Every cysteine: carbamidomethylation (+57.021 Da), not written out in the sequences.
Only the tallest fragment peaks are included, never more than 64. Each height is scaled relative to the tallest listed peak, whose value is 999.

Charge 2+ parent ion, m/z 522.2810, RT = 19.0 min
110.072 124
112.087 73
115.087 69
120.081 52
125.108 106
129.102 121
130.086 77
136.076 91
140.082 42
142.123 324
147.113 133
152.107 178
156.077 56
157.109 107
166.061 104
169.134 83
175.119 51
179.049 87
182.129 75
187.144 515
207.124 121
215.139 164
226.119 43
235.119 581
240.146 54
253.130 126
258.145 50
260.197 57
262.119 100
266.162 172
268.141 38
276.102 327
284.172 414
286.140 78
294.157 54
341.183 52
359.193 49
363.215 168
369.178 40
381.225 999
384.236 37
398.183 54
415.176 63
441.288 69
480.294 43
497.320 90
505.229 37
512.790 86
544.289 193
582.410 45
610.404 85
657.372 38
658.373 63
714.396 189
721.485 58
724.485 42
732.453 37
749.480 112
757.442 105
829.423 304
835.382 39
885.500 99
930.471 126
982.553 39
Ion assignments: 147.113 -> y1 +K, 284.172 -> y2 +H, 381.225 -> y3 +P, 544.289 -> y4 +Y, 657.372 -> y5 +I, 714.396 -> y6 +G, 829.423 -> y7 +N(deam), 930.471 -> y8 +T, 215.139 -> b2 +LT, 129.102 -> y1-H2O, 130.086 -> y1-NH3, 266.162 -> y2-H2O, 363.215 -> y3-H2O, 369.178 -> b4-H2O, 187.144 -> a2, 207.124 -> internal-PH-CO, 235.119 -> internal-PH, 286.140 -> internal-N(deam)GI, 398.183 -> internal-YPH, 110.072 -> H immonium, 136.076 -> Y immonium
Leading candidate: LTN(deam)GIYPHK
Match probability: 99%
Mods: deamidation on N3 | Calculated mass: 1042.5447 Da | Explained intensity: 57% | Bonds covered: 8 of 8 | Taxon: Homo sapiens | Neutral mass: 1042.547 Da | Order not fixed by the main ion series: none

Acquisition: The sample was sourced from Homo sapiens. Conditions of this sample: clinical group: histologically normal; time: adult; material: CD4+ T cells; extract: basic reversed-phase peptide fractionation; method: basic reversed-phase fractionation, LTQ Orbitrap Velos; fraction: 03. For these spectra the fragmentation method was HCD.